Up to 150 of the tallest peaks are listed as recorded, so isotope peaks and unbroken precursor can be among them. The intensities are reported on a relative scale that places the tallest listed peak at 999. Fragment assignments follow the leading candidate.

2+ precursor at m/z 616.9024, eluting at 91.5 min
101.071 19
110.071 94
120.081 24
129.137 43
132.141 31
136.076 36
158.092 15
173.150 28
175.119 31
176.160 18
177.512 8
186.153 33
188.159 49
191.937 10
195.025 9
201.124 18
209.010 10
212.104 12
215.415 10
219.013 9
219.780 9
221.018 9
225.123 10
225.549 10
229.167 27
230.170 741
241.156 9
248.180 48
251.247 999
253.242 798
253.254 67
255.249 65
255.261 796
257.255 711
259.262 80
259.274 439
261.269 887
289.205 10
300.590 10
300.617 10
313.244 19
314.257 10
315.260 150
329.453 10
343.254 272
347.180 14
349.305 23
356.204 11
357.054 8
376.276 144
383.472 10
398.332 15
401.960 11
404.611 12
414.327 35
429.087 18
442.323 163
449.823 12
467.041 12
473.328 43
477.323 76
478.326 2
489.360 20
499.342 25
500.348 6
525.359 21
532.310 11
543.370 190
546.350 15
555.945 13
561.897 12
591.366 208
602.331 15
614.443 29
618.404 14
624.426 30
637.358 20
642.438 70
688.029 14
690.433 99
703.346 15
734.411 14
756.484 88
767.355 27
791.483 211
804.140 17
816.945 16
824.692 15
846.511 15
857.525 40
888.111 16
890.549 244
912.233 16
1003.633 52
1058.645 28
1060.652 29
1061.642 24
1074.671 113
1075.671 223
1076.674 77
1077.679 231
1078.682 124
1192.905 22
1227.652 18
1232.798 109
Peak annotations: 230.170 whole tag | 343.254 b1 | 890.549 y6 | 791.483 y5 | 591.366 y3 | 543.370 b3 | 442.323 b2 | 315.260 a1 | 376.276 y1 | 1232.798 precursor | 690.433 y4 | 756.484 b5 | 477.323 y2 | 642.438 b4 | 129.137 reporter ion | 857.525 b6 | 414.327 a2 | 624.426 b4-H2O | 614.443 a4 | 525.359 b3-H2O | 478.326 y2 isotope
Best candidate: [+229.1629]-LVTVNTK[+229.1629], probability 0.50; alternatively [+229.1629]-IVTVNTK[+229.1629], probability 0.50
Observed mass: 1231.790 Da

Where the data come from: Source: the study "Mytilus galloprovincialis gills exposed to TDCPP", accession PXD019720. This one is from Mytilus galloprovincialis. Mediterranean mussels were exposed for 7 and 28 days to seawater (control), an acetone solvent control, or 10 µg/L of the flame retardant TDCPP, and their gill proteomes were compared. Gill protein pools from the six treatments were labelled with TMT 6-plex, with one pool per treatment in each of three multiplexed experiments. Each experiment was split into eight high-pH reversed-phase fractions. The sample: run type: fraction series; material: gills; mixed conditions: control, solvent control (acetone) and TDCPP 10 µg/L at 7 and 28 days; extract: high pH reversed-phase peptide fraction; fraction: fraction 7. Protease: trypsin. Measurements were performed with LTQ Orbitrap Elite as the instrument.